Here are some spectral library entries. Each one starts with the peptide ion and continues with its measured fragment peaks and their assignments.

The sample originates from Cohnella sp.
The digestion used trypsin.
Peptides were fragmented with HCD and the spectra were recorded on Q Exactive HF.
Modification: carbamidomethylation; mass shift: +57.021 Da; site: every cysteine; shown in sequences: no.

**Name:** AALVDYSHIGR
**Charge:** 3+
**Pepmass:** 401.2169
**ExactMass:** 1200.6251
n,m/z,Relative intensity,annotation
1,102.055,34,
2,110.072,29,immonium H
3,115.087,89,a2+
4,120.081,46,
5,128.107,23,
6,129.103,46,
7,130.066,15,
8,130.087,21,
9,136.076,33,immonium Y
10,143.082,59,b2+
11,143.119,11,
12,147.113,37,
13,155.082,19,
14,157.134,31,
15,159.092,13,
16,173.093,84,
17,175.119,59,y1+
18,178.054,13,
19,185.129,22,
20,185.166,78,
21,187.108,20,
22,199.182,10,
23,201.087,100,
24,207.113,18,
25,210.026,10,
26,211.145,14,
27,213.161,18,
28,215.103,15,
29,217.362,13,
30,227.103,21,
31,232.140,25,y2+
32,241.646,15,y4++
33,251.102,24,
34,256.166,14,b3+
35,260.197,36,
36,274.188,13,
37,279.971,23,
38,285.162,25,y5++
39,288.202,11,
40,303.514,21,
41,323.870,13,
42,323.909,79,
43,328.187,11,internal-LVD
44,340.188,17,
45,340.909,28,
46,345.223,36,y3+
47,366.695,37,y6++
48,383.213,13,
49,424.208,77,y7++
50,473.742,57,y8++
51,482.289,20,y4+
52,484.294,30,
53,486.293,47,
54,487.297,77,
55,530.283,14,y9++
56,557.337,18,
57,569.316,42,y5+
58,574.324,10,
59,599.377,18,
60,600.380,61,
61,711.411,12,
62,729.417,15,
63,732.379,41,y6+
64,847.406,79,y7+
Certainty: confident

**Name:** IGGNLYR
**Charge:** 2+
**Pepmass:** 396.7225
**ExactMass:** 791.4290
n,m/z,Relative intensity,annotation
1,101.072,2,
2,102.056,9,
3,110.072,9,
4,112.087,4,immonium R-NH3
5,115.022,3,
6,116.070,3,
7,120.081,17,
8,126.055,3,
9,128.071,3,
10,128.107,6,
11,129.103,16,
12,130.087,8,
13,136.076,10,immonium Y
14,143.118,8,a2+
15,147.113,12,
16,155.081,6,
17,157.134,5,
18,158.093,4,y1-NH3+
19,159.077,2,
20,160.043,3,
21,167.082,4,
22,167.119,2,
23,169.134,3,
24,171.113,14,b2+
25,173.093,14,
26,173.128,3,
27,175.119,27,y1+
28,176.021,3,
29,178.054,9,
30,183.114,3,
31,185.093,4,
32,185.129,4,
33,186.076,3,
34,195.113,5,
35,201.087,9,
36,201.123,3,
37,210.026,5,
38,212.041,3,
39,216.709,6,
40,223.109,3,
41,229.095,3,internal-GGN
42,274.188,5,
43,288.201,3,
44,303.510,9,
45,314.180,3,
46,321.156,2,y2-NH3+
47,338.182,6,y2+
48,342.175,2,b4+
49,368.903,5,
50,378.114,3,
51,387.715,3,precursor-H2O++
52,388.218,5,
53,402.248,2,
54,409.222,5,
55,451.270,4,y3+
56,480.258,14,
57,502.299,5,
58,521.771,5,
59,565.311,3,y4+
60,593.343,20,
61,622.333,24,y5+
62,662.325,4,y6-NH3+
63,679.353,100,y6+
64,679.487,4,
Certainty: confident

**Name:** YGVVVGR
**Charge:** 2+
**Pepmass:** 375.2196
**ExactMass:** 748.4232
n,m/z,Relative intensity,annotation
1,110.072,2,
2,119.050,3,
3,120.081,33,
4,129.103,18,internal-GV-CO
5,130.086,10,
6,134.994,2,
7,136.064,4,
8,136.076,100,immonium Y
9,147.045,6,
10,147.113,20,
11,148.075,4,
12,150.952,2,
13,157.097,2,internal-GV
14,158.093,4,y1-NH3+
15,171.149,9,internal-VV-CO
16,172.075,2,
17,175.088,2,
18,175.120,13,y1+
19,178.054,9,
20,181.044,2,
21,193.098,8,a2+
22,199.144,6,internal-VV
23,201.124,3,
24,215.114,3,y2-NH3+
25,217.097,4,
26,217.216,4,
27,221.092,31,b2+
28,230.115,4,
29,232.140,9,y2+
30,234.123,11,
31,236.916,5,
32,242.186,2,
33,256.166,3,internal-GVV
34,260.197,14,
35,266.908,9,
36,269.091,2,
37,275.138,3,
38,296.945,5,
39,303.509,7,
40,304.131,2,
41,314.182,4,y3-NH3+
42,320.162,10,b3+
43,328.676,3,
44,329.114,4,
45,331.209,29,y3+
46,340.079,3,
47,341.062,3,
48,341.223,2,
49,349.683,2,
50,357.105,6,
51,358.090,7,
52,358.684,15,
53,366.705,3,precursor-NH3++
54,370.246,2,
55,371.230,5,
56,388.255,3,
57,391.234,2,
58,430.278,55,y4+
59,489.307,13,
60,529.346,22,y5+
61,586.368,66,y6+
62,636.372,4,
63,646.357,2,
64,691.687,2,
Certainty: confident

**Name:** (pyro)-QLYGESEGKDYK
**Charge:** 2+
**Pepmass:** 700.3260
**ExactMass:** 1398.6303
n,m/z,Relative intensity,annotation
1,102.056,23,immonium E
2,110.072,8,
3,115.022,13,
4,116.072,7,
5,120.081,10,
6,125.072,9,
7,126.056,8,
8,128.071,10,
9,129.103,40,y1-H2O+
10,130.087,18,y1-NH3+
11,136.076,100,immonium Y
12,143.082,9,
13,144.066,10,
14,147.113,29,y1+
15,155.082,7,
16,160.043,21,
17,167.083,6,
18,169.097,8,
19,175.120,26,
20,176.020,12,
21,178.054,72,
22,185.092,7,
23,187.073,13,internal-GE
24,194.030,7,
25,197.129,8,a2+
26,210.025,61,
27,212.042,8,
28,217.954,10,
29,221.093,12,internal-YG
30,227.104,6,
31,303.505,17,
32,310.177,72,y2+
33,350.134,15,internal-YGE
34,360.196,12,a3+
35,388.188,23,b3+
36,425.207,10,y3+
37,445.210,18,b4+
38,506.735,19,y9++
39,574.241,7,
40,586.264,8,
41,588.267,23,y10++
42,595.270,6,
43,610.318,18,y5+
44,668.829,9,
45,681.825,6,
46,682.168,7,
47,682.302,16,
48,682.387,8,
49,682.823,10,
50,685.291,7,
51,690.838,16,
52,691.331,35,
53,703.292,7,
54,715.385,8,
55,739.365,8,y6+
56,758.408,8,
57,814.454,13,
58,826.400,40,y7+
59,866.347,11,
60,955.424,12,
61,991.466,8,
62,994.456,8,y9-H2O+
63,1012.457,32,y9+
64,1090.470,46,b10+
Certainty: confident

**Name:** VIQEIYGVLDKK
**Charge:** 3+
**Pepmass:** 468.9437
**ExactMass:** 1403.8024
n,m/z,Relative intensity,annotation
1,101.072,14,immonium Q
2,102.055,5,immonium E
3,110.072,5,
4,120.081,22,
5,129.103,32,y1-H2O+
6,130.086,8,y1-NH3+
7,131.118,5,
8,136.076,58,immonium Y
9,147.113,15,y1+
10,171.112,4,
11,175.119,14,
12,177.103,7,
13,178.054,4,
14,185.165,100,a2+
15,187.144,37,
16,197.130,4,
17,201.123,4,
18,213.087,3,
19,213.160,22,b2+
20,215.139,11,
21,216.498,6,
22,217.138,4,
23,225.124,5,
24,228.135,10,
25,230.114,5,internal-QE-CO
26,240.097,8,internal-QE-H2O
27,241.082,5,
28,242.150,10,internal-IQ
29,244.129,7,internal-DK
30,249.160,5,
31,257.196,4,y2-H2O+
32,258.109,22,internal-QE
33,275.208,36,y2+
34,303.508,11,
35,341.218,5,b3+
36,353.183,5,internal-IQE-H2O
37,354.167,7,
38,357.214,4,internal-LDK
39,371.192,16,internal-IQE
40,390.235,7,y3+
41,411.740,10,y7++
42,467.274,4,
43,503.318,22,y4+
44,522.308,4,
45,532.806,4,y9++
46,574.254,7,
47,578.819,5,
48,587.828,40,y10-H2O++
49,588.324,50,y10-NH3++
50,596.832,10,y10++
51,602.388,5,y5+
52,607.354,5,
53,609.335,8,
54,648.336,6,
55,653.369,8,y11++
56,654.292,6,
57,659.410,38,y6+
58,708.399,6,
59,722.382,27,
60,822.474,33,y7+
61,824.451,5,
62,900.438,6,
63,935.554,13,y8+
64,1064.600,12,y9+
Certainty: confident